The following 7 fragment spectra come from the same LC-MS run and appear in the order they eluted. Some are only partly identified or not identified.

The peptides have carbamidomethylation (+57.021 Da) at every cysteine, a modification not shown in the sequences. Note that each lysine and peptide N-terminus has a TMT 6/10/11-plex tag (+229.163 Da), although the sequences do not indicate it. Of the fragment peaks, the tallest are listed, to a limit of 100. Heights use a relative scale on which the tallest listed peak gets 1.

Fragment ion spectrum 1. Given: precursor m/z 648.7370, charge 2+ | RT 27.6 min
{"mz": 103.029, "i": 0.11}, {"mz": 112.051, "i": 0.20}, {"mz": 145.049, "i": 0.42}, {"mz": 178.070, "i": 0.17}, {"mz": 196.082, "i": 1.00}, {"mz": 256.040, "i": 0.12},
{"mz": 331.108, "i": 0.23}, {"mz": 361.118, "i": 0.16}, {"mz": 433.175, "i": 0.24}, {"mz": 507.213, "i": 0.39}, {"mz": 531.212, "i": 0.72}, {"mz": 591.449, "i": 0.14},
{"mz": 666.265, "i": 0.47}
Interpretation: unknown
Precursor neutral mass: 1295.459 Da

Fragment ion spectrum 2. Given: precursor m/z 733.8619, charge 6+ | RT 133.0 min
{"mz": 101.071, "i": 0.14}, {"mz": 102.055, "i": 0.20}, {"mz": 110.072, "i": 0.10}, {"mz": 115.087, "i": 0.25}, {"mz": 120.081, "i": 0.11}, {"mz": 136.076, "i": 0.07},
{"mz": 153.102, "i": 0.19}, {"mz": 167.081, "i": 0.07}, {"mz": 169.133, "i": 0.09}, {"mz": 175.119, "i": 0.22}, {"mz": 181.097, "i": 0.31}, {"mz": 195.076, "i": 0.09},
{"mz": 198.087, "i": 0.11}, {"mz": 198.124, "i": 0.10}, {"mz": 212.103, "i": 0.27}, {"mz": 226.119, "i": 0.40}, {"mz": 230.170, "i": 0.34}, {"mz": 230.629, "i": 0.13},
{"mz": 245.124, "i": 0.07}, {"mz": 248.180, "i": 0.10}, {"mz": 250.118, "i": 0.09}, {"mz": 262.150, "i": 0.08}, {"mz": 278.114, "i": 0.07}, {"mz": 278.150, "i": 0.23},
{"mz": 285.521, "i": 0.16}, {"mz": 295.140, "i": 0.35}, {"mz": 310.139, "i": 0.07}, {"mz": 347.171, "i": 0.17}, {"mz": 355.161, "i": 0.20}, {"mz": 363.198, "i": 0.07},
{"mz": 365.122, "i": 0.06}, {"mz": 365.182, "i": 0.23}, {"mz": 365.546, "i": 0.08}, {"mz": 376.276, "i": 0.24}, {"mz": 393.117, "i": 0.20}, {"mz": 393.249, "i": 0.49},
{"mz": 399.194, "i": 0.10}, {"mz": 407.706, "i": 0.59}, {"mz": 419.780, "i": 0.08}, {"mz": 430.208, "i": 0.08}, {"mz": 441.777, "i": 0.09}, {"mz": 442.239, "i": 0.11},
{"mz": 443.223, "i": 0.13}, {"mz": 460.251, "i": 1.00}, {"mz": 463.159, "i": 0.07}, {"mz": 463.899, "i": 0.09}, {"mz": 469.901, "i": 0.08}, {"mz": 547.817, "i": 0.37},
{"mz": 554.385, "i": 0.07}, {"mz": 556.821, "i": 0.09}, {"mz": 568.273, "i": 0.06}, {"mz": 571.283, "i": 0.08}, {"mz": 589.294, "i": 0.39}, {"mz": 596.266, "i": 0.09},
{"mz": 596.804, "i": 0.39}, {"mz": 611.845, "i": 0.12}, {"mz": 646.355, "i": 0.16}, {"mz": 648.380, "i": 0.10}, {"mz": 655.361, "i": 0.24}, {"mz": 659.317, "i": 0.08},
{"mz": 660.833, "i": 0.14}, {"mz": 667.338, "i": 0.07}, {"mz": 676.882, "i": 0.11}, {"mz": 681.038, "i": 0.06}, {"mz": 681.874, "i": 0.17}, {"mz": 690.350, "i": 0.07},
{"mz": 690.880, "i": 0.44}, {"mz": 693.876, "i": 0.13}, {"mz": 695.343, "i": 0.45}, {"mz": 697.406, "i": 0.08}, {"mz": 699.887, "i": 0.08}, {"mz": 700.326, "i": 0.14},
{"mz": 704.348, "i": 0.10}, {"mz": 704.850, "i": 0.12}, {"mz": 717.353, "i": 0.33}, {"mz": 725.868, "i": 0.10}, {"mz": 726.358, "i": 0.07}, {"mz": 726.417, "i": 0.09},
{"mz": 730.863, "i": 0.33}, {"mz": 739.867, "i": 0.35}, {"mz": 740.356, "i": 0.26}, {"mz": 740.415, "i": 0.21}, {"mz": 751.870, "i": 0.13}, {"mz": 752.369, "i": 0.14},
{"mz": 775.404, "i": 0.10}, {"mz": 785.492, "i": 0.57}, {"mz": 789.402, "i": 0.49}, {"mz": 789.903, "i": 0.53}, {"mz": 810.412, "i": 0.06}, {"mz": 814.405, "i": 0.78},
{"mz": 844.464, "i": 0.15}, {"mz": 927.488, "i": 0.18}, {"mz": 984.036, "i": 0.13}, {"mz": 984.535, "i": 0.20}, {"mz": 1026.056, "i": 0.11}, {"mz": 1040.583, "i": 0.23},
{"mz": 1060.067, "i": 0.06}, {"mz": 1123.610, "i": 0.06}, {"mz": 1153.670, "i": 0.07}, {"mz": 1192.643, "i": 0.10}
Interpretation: none found
Precursor neutral mass: 4397.128 Da

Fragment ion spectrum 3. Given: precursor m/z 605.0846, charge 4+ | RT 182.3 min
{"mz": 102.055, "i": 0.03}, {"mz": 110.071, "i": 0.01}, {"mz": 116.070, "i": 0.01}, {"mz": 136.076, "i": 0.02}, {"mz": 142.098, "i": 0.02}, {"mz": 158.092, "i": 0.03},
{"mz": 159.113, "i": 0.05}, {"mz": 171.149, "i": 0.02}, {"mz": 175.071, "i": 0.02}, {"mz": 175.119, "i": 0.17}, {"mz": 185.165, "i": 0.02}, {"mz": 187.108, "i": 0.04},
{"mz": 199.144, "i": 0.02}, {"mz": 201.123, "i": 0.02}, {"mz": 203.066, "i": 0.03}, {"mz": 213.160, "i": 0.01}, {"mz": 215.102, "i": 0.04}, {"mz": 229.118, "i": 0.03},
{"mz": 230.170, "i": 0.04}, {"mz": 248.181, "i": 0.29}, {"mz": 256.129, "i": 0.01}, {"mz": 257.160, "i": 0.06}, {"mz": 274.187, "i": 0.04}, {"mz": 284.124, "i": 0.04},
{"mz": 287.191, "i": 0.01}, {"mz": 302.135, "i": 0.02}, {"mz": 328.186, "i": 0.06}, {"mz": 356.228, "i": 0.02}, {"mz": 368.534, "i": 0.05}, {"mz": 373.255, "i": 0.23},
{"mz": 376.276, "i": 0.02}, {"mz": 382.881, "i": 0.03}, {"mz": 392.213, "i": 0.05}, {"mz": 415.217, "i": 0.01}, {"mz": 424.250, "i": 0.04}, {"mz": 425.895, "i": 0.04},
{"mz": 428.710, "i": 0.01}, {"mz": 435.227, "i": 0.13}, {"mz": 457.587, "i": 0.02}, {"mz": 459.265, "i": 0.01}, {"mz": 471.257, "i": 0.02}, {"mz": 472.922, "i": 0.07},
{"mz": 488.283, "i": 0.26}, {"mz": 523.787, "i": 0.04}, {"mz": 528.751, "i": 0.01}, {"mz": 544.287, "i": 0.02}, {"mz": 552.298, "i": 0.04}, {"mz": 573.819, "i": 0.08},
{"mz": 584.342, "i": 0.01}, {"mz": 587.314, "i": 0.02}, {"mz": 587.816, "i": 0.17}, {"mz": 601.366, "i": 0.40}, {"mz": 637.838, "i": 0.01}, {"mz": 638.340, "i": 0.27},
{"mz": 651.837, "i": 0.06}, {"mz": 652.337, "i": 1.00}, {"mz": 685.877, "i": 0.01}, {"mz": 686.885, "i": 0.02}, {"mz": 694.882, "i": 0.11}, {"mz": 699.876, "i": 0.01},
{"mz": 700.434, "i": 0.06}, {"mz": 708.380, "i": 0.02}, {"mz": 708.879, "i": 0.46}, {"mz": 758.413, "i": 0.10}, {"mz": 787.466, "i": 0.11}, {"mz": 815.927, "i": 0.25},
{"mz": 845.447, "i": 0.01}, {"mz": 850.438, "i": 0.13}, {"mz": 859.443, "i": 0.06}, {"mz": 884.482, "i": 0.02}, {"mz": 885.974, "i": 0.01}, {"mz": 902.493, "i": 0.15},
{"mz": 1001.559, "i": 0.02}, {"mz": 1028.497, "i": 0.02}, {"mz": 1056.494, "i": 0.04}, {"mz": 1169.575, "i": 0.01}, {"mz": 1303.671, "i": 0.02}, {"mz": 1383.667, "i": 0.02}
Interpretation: none found
Precursor neutral mass: 2416.309 Da

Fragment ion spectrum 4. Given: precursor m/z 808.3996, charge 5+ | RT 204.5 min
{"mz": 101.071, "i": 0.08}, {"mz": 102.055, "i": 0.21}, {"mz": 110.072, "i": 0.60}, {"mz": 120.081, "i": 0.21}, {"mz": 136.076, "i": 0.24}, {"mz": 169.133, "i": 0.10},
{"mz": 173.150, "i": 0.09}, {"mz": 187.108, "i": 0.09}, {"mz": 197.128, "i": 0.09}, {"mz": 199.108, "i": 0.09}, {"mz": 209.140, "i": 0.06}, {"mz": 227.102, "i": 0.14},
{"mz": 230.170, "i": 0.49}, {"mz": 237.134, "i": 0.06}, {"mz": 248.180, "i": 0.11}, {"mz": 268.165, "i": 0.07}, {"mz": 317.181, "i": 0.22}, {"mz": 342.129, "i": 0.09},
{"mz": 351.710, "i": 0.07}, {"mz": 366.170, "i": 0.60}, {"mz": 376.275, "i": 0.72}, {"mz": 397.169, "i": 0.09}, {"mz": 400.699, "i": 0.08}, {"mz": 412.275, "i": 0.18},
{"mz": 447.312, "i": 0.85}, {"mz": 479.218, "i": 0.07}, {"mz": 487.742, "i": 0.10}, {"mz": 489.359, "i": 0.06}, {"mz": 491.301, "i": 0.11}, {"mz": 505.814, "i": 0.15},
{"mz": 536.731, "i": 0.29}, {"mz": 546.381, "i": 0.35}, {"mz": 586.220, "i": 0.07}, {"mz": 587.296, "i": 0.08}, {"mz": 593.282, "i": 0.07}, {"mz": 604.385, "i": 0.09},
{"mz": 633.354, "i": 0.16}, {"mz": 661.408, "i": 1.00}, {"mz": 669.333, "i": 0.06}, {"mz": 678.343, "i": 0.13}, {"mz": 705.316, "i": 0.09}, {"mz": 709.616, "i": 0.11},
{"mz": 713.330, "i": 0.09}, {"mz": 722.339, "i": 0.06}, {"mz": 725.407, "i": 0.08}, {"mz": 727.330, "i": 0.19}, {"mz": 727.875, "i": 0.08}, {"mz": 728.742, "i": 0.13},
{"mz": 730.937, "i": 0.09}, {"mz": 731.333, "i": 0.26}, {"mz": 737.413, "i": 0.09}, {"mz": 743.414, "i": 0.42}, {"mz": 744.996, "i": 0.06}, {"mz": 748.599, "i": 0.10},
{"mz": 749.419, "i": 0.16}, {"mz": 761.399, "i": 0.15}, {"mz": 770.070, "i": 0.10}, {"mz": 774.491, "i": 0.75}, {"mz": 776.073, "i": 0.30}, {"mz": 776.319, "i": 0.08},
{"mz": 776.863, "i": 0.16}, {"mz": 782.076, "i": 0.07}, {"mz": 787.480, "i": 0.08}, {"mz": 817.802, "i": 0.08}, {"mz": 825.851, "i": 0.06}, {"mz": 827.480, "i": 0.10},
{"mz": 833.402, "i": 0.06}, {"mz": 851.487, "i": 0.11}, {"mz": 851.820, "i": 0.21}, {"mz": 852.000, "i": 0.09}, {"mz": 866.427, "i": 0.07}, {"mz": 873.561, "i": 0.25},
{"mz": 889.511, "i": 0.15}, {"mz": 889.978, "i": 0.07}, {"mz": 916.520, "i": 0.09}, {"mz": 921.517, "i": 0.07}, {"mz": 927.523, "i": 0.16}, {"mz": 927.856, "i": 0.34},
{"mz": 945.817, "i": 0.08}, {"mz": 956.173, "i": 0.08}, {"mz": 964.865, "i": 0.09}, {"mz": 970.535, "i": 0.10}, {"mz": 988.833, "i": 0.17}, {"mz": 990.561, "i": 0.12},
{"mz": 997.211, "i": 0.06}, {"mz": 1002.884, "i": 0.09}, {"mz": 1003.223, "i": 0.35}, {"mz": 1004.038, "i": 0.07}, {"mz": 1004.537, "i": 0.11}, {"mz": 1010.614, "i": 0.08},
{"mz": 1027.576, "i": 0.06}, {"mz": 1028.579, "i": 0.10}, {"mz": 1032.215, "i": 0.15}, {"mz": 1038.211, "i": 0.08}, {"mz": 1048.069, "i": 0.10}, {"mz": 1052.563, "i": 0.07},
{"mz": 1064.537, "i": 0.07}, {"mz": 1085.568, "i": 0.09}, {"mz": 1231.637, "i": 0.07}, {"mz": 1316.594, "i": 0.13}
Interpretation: no peptide assigned
Precursor neutral mass: 4036.962 Da

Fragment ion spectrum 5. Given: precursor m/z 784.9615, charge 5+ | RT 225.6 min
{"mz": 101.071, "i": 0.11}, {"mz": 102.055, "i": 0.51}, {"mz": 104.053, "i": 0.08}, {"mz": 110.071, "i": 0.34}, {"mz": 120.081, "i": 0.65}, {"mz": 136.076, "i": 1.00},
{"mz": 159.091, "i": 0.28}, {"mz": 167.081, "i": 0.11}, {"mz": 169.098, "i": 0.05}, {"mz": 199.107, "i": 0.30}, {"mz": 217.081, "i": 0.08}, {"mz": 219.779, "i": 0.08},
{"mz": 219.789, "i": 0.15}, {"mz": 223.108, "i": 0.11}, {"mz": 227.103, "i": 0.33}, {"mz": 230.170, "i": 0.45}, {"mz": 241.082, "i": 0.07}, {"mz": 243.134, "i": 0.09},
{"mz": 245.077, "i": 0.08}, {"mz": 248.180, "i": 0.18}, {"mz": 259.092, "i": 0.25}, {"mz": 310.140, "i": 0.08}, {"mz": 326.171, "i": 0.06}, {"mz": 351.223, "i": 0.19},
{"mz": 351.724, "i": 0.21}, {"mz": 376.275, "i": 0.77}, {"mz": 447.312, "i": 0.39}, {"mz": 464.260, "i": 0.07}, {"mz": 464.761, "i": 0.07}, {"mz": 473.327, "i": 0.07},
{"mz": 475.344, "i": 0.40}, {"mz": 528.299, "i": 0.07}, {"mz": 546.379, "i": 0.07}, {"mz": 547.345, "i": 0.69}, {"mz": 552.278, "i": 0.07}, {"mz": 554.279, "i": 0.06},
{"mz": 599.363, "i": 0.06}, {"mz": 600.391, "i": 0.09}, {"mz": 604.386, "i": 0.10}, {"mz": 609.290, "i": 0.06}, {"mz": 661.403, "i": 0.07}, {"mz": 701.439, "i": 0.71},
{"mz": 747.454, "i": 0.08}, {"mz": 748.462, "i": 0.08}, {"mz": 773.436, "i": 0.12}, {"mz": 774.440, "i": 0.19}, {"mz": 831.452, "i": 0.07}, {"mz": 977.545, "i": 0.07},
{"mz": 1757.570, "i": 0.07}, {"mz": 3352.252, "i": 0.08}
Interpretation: unidentified
Precursor neutral mass: 3919.771 Da

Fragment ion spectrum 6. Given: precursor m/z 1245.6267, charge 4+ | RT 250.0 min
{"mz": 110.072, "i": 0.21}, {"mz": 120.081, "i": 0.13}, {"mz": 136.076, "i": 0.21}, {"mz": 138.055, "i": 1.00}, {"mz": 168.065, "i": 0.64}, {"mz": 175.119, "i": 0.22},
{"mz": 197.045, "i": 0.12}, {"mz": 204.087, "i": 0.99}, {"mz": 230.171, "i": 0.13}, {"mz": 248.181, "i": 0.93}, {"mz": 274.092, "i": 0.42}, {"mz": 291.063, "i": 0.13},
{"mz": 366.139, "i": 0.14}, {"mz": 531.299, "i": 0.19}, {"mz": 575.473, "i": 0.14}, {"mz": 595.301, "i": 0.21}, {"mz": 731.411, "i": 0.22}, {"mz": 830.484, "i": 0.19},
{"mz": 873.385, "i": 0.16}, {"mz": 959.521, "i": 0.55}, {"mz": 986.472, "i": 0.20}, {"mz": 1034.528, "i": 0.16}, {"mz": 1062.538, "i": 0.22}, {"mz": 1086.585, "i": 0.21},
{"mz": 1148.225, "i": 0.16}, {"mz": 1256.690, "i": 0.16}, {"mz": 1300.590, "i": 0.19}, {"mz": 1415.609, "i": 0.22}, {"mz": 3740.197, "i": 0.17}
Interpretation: no peptide assigned
Precursor neutral mass: 4978.478 Da

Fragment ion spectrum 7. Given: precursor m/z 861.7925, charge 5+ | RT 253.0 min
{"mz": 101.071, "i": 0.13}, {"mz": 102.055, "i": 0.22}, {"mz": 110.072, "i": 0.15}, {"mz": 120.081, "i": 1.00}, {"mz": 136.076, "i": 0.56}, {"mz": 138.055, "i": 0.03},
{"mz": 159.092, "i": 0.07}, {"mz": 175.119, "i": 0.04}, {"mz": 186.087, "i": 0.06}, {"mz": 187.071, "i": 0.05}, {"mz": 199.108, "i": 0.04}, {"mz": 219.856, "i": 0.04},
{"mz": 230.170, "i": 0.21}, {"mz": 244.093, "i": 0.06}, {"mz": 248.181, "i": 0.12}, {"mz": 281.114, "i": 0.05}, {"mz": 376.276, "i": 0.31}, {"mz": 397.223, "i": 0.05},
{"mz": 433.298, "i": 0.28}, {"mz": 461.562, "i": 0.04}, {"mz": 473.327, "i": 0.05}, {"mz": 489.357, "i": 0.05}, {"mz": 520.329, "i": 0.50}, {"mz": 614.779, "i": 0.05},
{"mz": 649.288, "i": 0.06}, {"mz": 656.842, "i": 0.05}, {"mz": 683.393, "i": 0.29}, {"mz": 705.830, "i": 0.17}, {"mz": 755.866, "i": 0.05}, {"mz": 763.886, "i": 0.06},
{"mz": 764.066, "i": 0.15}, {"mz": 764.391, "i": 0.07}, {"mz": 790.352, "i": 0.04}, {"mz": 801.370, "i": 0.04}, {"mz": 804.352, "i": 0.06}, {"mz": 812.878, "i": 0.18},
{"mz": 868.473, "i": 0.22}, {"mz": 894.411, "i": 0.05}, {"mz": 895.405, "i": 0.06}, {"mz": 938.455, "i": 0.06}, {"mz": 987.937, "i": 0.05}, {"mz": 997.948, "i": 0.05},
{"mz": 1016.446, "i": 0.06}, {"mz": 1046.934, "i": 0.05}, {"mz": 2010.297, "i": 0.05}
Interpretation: unidentified
Precursor neutral mass: 4303.926 Da

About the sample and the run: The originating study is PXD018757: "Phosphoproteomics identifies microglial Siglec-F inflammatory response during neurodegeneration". The sample comes from Mus musculus. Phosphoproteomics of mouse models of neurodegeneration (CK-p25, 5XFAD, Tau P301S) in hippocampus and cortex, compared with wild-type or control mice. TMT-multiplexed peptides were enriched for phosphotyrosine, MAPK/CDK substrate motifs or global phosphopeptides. Sample details: method: TMT labelled, phosphopeptide enrichment, LC-MS/MS. Peptides were generated by digestion with trypsin. Fragmentation | HCD.